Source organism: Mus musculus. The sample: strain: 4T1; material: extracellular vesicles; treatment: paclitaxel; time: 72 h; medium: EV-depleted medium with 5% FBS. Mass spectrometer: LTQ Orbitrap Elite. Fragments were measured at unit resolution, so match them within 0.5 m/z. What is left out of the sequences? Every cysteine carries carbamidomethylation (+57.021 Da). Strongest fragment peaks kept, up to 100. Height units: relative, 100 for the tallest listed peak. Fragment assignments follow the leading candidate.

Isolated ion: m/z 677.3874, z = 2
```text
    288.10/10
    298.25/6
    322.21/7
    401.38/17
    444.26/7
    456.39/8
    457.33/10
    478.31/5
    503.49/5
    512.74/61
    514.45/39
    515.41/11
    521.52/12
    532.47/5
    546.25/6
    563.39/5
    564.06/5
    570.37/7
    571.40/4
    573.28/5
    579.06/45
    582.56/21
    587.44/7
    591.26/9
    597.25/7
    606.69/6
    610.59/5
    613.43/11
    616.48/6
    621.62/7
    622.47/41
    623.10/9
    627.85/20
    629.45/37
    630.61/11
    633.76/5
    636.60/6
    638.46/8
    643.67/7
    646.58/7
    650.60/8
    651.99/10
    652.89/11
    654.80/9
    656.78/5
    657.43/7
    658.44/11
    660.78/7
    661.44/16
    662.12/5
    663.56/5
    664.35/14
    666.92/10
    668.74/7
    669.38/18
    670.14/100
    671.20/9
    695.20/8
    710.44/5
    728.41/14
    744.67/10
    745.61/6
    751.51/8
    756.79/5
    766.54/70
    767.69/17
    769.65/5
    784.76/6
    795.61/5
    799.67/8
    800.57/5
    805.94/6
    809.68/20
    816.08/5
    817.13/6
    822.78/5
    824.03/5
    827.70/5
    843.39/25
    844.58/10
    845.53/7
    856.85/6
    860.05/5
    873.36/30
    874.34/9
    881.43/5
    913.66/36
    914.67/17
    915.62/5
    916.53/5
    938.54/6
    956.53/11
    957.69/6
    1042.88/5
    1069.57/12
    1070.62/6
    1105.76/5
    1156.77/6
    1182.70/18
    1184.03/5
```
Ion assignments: no assignments
Likeliest peptide: no peptide assigned